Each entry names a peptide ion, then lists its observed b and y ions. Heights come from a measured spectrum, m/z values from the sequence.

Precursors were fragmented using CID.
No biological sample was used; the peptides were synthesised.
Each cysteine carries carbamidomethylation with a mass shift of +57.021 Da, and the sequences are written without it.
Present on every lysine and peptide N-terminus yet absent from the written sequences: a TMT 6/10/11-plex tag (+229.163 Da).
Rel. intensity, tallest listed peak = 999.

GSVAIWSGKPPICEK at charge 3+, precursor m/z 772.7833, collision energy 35
287.192=20 "b1"
374.224=40 "b2"
376.276=130 "y1"
438.247=30 "y5^2+"
473.292=90 "b3"
486.773=350 "y6^2+"
505.318=60 "y2"
544.329=170 "b4"
657.413=210 "b5"
665.349=190 "y3"
672.906=829 "b9^2+"
693.913=140 "y8^2+"
721.432=100 "b10^2+"
737.429=260 "y9^2+"
778.433=30 "y4"
826.500=80 "b12^2+"
830.468=270 "y10^2+"
843.493=110 "b6"
875.486=140 "y5"
887.010=140 "y11^2+"
906.516=20 "b13^2+"
922.529=160 "y12^2+"
930.525=60 "b7"
971.037=110 "b14^2+"
972.063=130 "y13^2+"
972.539=999 "y6"
987.546=30 "b8"
1015.579=60 "y14^2+"
1329.797=10 "y7"
1344.804=150 "b9"
1386.818=20 "y8"
1473.850=20 "y9"

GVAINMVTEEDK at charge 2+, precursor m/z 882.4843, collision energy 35
287.192=170 "b1"
376.276=999 "y1"
386.260=420 "b2"
457.297=629 "b3"
491.303=200 "y2"
570.381=400 "b4"
620.345=310 "y3"
684.424=549 "b5"
739.392=10 "y11^2+"
749.388=220 "y4"
815.465=549 "b6"
850.436=989 "y5"
914.533=470 "b7"
949.504=380 "y6"
1015.581=160 "b8"
1080.544=310 "y7"
1144.623=250 "b9"
1194.587=669 "y8"
1273.666=220 "b10"
1307.671=260 "y9"
1378.708=320 "y10"
1388.693=919 "b11"
1477.777=60 "y11"

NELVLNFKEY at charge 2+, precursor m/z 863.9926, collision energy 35
344.213=150 "b1"
473.256=470 "b2"
586.340=569 "b3"
668.382=210 "y3"
685.408=639 "b4"
708.934=579 "b8^2+"
773.456=999 "b9^2+"
798.492=350 "b5"
815.450=300 "y4"
912.535=310 "b6"
929.493=509 "y5"
1042.577=829 "y6"
1059.604=160 "b7"
1141.646=529 "y7"
1254.729=420 "y8"
1383.772=140 "y9"

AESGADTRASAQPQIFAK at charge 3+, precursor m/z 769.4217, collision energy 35
301.207=30 "b1"
376.276=70 "y1"
430.250=80 "b2"
447.313=70 "y2"
466.792=20 "y6^2+"
509.262=20 "b8^2+"
517.282=20 "b3"
574.303=30 "b4"
588.296=10 "b10^2+"
594.381=170 "y3"
623.815=20 "b11^2+"
645.341=40 "b5"
687.844=110 "b12^2+"
707.465=80 "y4"
723.425=20 "y11^2+"
736.371=30 "b13^2+"
773.949=999 "y12^2+"
800.400=70 "b14^2+"
831.462=20 "y13^2+"
835.524=20 "y5"
856.942=50 "b15^2+"
861.415=20 "b7"
866.981=10 "y14^2+"
895.492=20 "y15^2+"
930.476=90 "b16^2+"
932.577=230 "y6"
939.008=80 "y16^2+"
965.995=60 "b17^2+"
1003.529=40 "y17^2+"
1060.635=20 "y7"
1131.672=10 "y8"
1218.704=20 "y9"
1289.741=20 "y10"
1374.681=40 "b12"

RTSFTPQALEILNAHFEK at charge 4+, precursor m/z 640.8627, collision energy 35
244.163=10 "b2^2+"
287.679=10 "b3^2+"
361.213=20 "b4^2+"
363.208=10 "y7^3+"
376.276=270 "y1"
386.271=10 "b1"
395.226=290 "y4^2+"
400.903=10 "y8^3+"
411.737=80 "b5^2+"
430.745=90 "y5^2+"
460.264=20 "b6^2+"
481.612=30 "y10^3+"
487.319=130 "b2"
505.318=599 "y2"
524.293=160 "b7^2+"
544.309=110 "y7^2+"
547.977=50 "y12^3+"
559.811=270 "b8^2+"
574.351=90 "b3"
580.328=240 "y13^3+"
600.851=290 "y8^2+"
614.010=100 "y14^3+"
616.353=270 "b9^2+"
652.387=739 "y3"
663.033=30 "y15^3+"
665.372=160 "y9^2+"
680.875=749 "b10^2+"
686.044=300 "b16^3+"
692.044=10 "y16^3+"
721.419=120 "b4"
729.058=210 "b17^3+"
737.417=509 "b11^2+"
757.432=190 "y11^2+"
789.446=200 "y4"
793.959=330 "b12^2+"
821.462=20 "y12^2+"
822.467=120 "b5"
850.980=659 "b13^2+"
860.483=60 "y5"
869.988=90 "y13^2+"
886.499=999 "b14^2+"
920.512=10 "y14^2+"
955.028=40 "b15^2+"
974.526=60 "y6"
1037.562=10 "y16^2+"
1118.616=20 "b8"
1360.742=10 "b10"

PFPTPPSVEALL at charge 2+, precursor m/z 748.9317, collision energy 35
445.266=100 "y4"
474.291=400 "b2"
672.392=999 "b4"
728.419=100 "y7"
825.472=700 "y8"
1023.572=200 "y10"
1052.598=300 "b8"
1181.640=100 "b9"
1252.677=300 "b10"

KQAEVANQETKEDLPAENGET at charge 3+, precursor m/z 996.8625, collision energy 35
458.287=40 "b4^2+"
507.821=20 "b5^2+"
543.340=30 "b6^2+"
549.215=10 "y5"
587.428=10 "b1"
600.361=60 "b7^2+"
664.390=50 "b8^2+"
715.487=10 "b2"
716.362=10 "y11^2+"
717.305=190 "y7"
728.912=180 "b9^2+"
779.435=20 "b10^2+"
830.389=110 "y8"
831.407=50 "y13^2+"
895.436=190 "y14^2+"
915.566=40 "b4"
945.416=50 "y9"
952.458=90 "y15^2+"
958.064=250 "b11^2+"
1014.635=30 "b5"
1022.586=100 "b12^2+"
1074.459=20 "y10"
1080.099=789 "b13^2+"
1085.672=30 "b6"
1136.641=999 "b14^2+"
1137.550=330 "y19^2+"
1185.168=20 "b15^2+"
1199.715=20 "b7"
1220.686=120 "b16^2+"
1285.208=130 "b17^2+"
1342.229=10 "b18^2+"
1370.740=10 "b19^2+"
1431.716=10 "y11"
1456.816=10 "b9"
1532.764=10 "y12"

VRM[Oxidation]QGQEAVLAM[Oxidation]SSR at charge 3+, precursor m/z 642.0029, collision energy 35
537.782=999 "b7^2+"
573.300=999 "b8^2+"
622.835=999 "b9^2+"
714.895=999 "b11^2+"